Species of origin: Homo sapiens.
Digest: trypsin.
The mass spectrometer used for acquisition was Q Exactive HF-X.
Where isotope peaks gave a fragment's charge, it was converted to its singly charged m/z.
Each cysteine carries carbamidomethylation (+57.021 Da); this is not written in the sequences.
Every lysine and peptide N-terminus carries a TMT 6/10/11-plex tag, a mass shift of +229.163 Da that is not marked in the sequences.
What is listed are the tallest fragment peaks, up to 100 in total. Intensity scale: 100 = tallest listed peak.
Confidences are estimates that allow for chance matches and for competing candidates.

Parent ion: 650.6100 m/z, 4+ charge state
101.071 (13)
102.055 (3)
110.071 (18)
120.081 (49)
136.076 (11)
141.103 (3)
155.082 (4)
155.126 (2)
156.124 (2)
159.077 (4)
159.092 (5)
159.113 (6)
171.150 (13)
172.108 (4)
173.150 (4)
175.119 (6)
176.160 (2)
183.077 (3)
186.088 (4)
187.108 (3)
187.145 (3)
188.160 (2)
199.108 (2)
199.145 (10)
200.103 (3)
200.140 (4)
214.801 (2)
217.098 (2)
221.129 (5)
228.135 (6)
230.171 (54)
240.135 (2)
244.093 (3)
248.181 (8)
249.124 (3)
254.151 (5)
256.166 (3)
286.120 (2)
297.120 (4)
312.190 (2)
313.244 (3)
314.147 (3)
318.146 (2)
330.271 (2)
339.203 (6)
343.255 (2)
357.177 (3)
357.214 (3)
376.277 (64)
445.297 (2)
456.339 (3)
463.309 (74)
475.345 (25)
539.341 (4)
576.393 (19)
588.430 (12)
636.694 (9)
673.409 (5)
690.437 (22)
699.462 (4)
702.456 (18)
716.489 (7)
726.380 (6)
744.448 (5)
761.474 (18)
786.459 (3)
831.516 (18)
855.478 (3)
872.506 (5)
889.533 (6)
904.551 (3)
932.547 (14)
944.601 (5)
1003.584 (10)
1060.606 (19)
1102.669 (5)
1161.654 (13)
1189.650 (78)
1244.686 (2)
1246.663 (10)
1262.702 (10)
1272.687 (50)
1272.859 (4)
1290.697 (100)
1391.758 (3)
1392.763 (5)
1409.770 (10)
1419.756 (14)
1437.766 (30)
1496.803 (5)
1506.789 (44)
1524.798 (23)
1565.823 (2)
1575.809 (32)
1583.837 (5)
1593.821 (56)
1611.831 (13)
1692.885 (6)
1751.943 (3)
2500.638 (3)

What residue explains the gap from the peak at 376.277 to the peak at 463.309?
The gap is 87.032, which matches serine (S), residue mass 87.032.

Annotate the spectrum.
1290.697 [b8], 1189.650 [b7], 463.309 [y2], 376.277 [y1], 1593.821 [b11-H2O], 230.171 [cleaved tag], 1272.687 [b8-H2O], 120.081 [Imm-F], 1506.789 [b10-H2O], 1437.766 [b9], 1524.798 [b10], 690.437 [y4], 576.393 [y3], 1060.606 [b6], 702.456 [b2], 761.474 [y5], 932.547 [b4], 1419.756 [b9-H2O], 101.071 [Imm-Q], 1161.654 [a7], 1611.831 [b11], 1003.584 [b5], 1262.702 [a8], 1409.770 [a9], 889.533 [y6], 228.135 [internal VQ], 159.113 [internal SV-CO], 1692.885 [b12-H2O], 744.448 [y5-NH3], 673.409 [y4-NH3], 1392.763 [y11-H2O], 1583.837 [a11], 872.506 [y6-NH3], 221.129 [internal TF-CO], 1496.803 [a10], 186.088 [internal AN], 200.140 [internal VQ-CO], 172.108 [internal QA-CO], 187.108 [internal SV], 102.055 [Imm-E], 200.103 [internal QA], 314.147 [internal QAN], 249.124 [internal TF], 904.551 [a4], 445.297 [y2-H2O]

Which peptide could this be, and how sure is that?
{"KDTEAGETFSSVQANLSK": 0.99}